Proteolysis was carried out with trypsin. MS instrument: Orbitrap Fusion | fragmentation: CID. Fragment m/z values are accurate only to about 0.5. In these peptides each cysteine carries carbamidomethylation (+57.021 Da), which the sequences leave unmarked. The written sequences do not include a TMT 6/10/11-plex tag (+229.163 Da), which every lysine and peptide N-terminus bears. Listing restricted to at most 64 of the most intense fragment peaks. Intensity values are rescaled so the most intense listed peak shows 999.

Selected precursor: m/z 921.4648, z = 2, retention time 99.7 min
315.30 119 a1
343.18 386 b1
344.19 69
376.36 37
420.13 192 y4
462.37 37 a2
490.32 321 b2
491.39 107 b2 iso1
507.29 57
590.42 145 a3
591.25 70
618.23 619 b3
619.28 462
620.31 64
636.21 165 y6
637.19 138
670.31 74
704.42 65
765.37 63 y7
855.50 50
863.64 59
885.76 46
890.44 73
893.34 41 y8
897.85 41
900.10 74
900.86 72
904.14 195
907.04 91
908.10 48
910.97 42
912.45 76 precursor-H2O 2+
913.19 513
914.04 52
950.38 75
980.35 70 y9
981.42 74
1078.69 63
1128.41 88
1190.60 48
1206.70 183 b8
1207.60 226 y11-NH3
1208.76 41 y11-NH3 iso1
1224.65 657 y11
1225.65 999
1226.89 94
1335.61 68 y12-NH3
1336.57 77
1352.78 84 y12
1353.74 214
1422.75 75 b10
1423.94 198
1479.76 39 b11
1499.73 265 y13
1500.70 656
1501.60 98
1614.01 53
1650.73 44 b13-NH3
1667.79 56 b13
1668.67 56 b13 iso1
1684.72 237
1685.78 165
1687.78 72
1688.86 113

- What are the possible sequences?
  1. IFQPFSQESEGSTR (prob. 99%)

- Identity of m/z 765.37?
  Peak at m/z 765.37, assigned y7: the last 7 residues (ESEGSTR), charge 1+.

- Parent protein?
  Ion-transporting P-type ATPase (PAPYR_4941, A0ABQ8UL26), residues 1913 to 1926; it is shared, with other genes numbering 1.

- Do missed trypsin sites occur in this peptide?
  None were missed.

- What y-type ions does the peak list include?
  y4, y6, y7, y8, y9, y11, y12 and y13.